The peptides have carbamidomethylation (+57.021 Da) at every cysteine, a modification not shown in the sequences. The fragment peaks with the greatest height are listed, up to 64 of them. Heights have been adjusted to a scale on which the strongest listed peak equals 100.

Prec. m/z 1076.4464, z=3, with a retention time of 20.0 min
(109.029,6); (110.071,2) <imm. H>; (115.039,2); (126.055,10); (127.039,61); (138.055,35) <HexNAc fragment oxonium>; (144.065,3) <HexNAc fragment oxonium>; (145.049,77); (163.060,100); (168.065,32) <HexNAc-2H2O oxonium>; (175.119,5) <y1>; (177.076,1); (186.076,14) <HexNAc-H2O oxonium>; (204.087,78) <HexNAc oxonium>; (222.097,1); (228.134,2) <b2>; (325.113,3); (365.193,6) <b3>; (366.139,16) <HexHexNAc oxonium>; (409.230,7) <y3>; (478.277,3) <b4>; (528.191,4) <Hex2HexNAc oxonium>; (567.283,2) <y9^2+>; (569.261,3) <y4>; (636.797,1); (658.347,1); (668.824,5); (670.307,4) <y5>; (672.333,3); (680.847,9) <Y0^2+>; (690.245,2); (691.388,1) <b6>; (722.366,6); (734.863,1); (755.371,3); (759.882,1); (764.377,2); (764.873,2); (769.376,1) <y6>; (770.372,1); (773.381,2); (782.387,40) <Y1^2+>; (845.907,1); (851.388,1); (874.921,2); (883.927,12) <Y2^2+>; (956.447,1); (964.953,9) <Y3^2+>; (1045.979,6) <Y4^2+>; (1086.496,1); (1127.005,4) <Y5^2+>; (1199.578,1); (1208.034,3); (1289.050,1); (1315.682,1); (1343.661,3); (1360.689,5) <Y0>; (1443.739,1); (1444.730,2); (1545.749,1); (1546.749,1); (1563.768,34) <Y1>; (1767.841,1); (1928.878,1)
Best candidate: VQHLN[Glycan:HexNAc2Hex9]VTCPHR as its M+2 isotope
Assignment confidence: 90%
Modifications: an N-glycan of composition HexNAc2Hex9 on N5
Molecular formula: C127H209N23O71S
Backbone bonds with an ion: 8 of 10

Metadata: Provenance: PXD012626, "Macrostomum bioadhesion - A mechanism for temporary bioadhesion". This sample is of Macrostomum lignano origin. The sample: strain: DV1; material: adhesive footprints. Peptides were produced with trypsin as the protease. Spectra were recorded on Q Exactive using HCD fragmentation.